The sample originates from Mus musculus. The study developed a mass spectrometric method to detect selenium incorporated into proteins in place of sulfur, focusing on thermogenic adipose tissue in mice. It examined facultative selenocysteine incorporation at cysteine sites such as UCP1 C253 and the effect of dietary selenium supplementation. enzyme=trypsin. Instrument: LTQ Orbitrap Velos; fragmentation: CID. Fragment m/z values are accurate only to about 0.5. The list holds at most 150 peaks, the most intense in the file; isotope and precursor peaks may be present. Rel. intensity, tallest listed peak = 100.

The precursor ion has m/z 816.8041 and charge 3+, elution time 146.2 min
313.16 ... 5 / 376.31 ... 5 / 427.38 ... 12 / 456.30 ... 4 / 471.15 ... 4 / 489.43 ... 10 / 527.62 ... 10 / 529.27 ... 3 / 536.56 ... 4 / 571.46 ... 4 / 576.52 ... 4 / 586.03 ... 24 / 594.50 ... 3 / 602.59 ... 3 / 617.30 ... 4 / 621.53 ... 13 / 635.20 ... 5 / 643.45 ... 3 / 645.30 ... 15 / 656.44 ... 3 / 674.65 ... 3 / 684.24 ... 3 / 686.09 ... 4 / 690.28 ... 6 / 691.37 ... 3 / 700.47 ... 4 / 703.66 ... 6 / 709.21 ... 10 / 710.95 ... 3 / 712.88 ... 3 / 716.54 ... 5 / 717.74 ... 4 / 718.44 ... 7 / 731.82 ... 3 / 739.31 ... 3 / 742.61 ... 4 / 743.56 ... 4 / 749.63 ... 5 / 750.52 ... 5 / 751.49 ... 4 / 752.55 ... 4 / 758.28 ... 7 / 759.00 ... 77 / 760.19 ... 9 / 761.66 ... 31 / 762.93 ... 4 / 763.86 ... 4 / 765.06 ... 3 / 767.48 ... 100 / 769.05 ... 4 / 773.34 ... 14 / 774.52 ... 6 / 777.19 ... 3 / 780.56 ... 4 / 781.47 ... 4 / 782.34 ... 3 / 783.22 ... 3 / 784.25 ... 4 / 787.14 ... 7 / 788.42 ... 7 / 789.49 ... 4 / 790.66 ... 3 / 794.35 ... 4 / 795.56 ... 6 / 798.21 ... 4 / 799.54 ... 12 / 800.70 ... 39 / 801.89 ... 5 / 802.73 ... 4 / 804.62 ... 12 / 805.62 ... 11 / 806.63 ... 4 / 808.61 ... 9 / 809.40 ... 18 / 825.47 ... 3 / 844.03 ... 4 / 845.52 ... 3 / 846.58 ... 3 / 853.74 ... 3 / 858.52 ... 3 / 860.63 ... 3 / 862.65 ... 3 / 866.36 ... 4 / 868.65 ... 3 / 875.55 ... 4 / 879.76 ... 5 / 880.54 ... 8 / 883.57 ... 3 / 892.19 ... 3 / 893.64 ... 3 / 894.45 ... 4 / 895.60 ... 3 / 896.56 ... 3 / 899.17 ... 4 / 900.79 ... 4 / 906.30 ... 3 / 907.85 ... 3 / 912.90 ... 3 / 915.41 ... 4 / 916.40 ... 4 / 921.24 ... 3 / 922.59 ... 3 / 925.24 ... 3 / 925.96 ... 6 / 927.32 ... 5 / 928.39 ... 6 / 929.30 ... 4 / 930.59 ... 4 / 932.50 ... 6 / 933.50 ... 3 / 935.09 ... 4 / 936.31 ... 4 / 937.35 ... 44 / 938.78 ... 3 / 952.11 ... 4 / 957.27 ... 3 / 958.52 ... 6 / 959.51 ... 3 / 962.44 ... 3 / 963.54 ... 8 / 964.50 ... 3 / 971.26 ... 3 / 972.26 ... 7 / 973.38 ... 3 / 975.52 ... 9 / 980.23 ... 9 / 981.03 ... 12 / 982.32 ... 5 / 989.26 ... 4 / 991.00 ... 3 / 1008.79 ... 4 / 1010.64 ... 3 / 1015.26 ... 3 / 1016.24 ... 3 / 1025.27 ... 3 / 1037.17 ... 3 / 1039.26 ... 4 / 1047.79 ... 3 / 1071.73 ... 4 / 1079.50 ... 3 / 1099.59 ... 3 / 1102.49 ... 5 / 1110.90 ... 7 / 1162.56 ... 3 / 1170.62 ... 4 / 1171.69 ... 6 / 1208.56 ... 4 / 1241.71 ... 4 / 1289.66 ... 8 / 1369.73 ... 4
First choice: [TMT6plex]-ASEQILSLVAQFQNNSK[TMT6plex]L
Confidence: 90%
Error: +4.7 ppm
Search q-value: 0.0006
Protein: Malonyl-CoA decarboxylase, mitochondrial (Mlycd, Q99J39)
Location: 475-492
Protein's organism: Mus musculus
Residues whose order the peaks leave open: A1-Q4, I5-S7, Q11-F12, K17-L18
Assigned peaks:
m/z 489.43: y2
m/z 576.52: y3
m/z 586.03: b9²⁺
m/z 621.53: b10²⁺
m/z 645.30: b4
m/z 759.00: b12²⁺
m/z 804.62: y5
m/z 932.50: y6
m/z 933.50: y6 M+1
m/z 937.35: b15²⁺
m/z 958.52: b7
m/z 959.51: b7 M+1
m/z 1071.73: b8
m/z 1241.71: b10